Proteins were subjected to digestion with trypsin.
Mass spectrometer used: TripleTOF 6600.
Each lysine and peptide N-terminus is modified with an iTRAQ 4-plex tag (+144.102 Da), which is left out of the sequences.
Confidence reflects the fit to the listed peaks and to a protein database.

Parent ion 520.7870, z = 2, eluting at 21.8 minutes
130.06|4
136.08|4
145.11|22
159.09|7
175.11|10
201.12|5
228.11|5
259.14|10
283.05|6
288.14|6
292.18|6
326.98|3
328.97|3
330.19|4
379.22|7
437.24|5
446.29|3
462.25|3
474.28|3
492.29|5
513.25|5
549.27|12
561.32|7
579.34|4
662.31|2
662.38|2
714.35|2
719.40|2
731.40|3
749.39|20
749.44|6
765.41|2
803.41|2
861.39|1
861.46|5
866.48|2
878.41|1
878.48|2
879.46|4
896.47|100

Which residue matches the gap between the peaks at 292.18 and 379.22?
Gap: 87.04 | Match: serine (S) | Residue mass: 87.03

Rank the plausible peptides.
FSISWTR - high

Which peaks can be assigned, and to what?
145.11 [whole tag]; 749.39 [y6]; 549.27 [y4]; 259.14 [y2-NH3]; 175.11 [y1]; 159.09 [immonium W]; 561.32 [b4-H2O]; 379.22 [b2]; 292.18 [b1]; 492.29 [b3]; 579.34 [b4]; 462.25 [y3]; 474.28 [b3-H2O]; 731.40 [y6-H2O]; 866.48 [b6]; 662.38 [y5]; 765.41 [b5]

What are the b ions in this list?
b1, b2, b3, b4, b5 and b6.

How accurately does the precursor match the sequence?
m/z calculated: 520.7859. Resulting error: +2.1 ppm.

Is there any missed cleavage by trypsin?
None.